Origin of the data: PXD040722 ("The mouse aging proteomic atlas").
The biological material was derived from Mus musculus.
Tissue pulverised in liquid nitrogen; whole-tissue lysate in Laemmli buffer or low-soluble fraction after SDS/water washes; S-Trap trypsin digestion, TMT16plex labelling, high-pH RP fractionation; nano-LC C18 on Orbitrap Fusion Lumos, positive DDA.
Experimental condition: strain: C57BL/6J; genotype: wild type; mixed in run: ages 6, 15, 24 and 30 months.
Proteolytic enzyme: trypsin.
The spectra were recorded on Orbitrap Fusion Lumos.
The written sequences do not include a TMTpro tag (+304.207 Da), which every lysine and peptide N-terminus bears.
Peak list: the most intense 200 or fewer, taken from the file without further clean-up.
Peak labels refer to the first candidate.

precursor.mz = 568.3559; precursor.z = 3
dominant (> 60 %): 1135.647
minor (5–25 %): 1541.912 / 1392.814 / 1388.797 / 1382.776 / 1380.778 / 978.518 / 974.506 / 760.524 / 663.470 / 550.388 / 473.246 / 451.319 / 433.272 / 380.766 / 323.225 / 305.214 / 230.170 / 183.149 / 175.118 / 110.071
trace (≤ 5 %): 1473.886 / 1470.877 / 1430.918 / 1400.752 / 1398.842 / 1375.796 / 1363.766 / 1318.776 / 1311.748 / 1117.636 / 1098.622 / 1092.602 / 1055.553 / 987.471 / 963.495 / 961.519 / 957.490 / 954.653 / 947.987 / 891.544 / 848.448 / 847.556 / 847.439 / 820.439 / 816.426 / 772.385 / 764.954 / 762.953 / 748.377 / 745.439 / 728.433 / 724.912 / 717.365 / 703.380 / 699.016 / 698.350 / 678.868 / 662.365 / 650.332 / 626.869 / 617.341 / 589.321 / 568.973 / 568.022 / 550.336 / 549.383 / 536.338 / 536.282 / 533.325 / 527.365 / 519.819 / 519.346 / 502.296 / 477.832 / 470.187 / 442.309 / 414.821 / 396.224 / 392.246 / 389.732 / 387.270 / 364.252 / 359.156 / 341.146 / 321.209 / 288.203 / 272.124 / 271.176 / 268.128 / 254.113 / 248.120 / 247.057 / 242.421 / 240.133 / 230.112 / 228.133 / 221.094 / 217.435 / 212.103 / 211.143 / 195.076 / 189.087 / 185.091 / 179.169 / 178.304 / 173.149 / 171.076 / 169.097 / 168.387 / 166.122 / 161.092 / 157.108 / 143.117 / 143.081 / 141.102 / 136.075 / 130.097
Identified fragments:
- y1, 451.32
- cleaved tag, 305.21
- b5, 820.44
- b3, 650.33
- b1, 392.25
- b6^2, 626.87
- y3^2, 477.83
- a1, 364.25
- y3, 954.65
- y4^2, 527.37
- y2^2, 442.31
Putative IDs:
1. SEEVAKK	85%
Modifications: only the fixed ones
Calculated mass: 1702.0447 Da
Mass error: +0.7 ppm
Share of listed intensity explained: 12%